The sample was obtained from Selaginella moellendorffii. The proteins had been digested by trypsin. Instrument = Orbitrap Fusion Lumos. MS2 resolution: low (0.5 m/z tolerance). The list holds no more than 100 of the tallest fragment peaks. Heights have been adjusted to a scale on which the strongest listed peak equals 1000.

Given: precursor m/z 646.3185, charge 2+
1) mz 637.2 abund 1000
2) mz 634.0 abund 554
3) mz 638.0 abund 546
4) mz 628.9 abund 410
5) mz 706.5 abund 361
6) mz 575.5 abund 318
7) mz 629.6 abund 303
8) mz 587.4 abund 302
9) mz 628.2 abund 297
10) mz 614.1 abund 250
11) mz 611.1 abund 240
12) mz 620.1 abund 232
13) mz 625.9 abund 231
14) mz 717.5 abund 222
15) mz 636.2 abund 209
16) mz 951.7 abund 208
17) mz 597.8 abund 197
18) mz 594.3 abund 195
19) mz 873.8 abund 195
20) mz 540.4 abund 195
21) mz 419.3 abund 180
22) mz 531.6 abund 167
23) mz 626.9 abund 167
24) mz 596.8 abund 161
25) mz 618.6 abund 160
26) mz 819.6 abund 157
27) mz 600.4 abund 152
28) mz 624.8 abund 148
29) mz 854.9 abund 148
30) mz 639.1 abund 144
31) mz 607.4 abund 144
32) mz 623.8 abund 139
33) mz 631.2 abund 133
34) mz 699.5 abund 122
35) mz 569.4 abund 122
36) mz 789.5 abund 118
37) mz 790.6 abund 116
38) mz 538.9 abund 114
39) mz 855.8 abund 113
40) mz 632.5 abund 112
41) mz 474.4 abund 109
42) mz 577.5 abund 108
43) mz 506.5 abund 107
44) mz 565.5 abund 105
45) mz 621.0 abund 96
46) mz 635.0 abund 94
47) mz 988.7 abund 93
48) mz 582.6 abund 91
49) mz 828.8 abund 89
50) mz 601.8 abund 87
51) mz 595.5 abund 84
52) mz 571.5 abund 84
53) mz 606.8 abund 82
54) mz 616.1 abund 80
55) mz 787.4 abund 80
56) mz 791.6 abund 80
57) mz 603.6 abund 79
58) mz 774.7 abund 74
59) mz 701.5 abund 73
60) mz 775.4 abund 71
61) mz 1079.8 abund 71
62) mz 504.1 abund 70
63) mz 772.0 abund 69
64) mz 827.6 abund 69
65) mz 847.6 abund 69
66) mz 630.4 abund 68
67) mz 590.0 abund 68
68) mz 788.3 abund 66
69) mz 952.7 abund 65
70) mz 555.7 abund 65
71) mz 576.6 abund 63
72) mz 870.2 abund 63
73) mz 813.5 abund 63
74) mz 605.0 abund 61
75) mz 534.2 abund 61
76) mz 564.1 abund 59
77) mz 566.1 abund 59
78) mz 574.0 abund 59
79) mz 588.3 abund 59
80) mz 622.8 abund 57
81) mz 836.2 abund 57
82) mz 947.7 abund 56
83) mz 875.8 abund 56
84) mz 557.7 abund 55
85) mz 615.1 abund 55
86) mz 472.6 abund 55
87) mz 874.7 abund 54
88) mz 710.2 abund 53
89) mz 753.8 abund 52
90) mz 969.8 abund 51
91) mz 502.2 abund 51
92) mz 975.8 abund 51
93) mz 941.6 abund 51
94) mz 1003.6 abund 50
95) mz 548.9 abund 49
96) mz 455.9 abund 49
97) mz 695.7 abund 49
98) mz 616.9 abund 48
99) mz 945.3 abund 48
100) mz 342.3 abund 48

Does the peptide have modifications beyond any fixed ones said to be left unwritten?
Yes, namely oxidation on M5.

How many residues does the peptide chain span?
It contains 12 residues.

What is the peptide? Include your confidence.
1. VLQSM[+15.9949]AAGVDER: 95%

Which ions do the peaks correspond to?
419.3 is y_3+; 540.4 is y_10++; 575.5 is y_5+ or b_5+; 618.6 is a_6+; 637.2 is p-H2O++; 699.5 is b_7-H2O+ or y_7-H2O+; 717.5 is y_7+ or b_7+; 774.7 is b_8+; 847.6 is y_8-NH3+; 951.7 is y_9+; 952.7 is y_9+ iso1; 988.7 is b_10+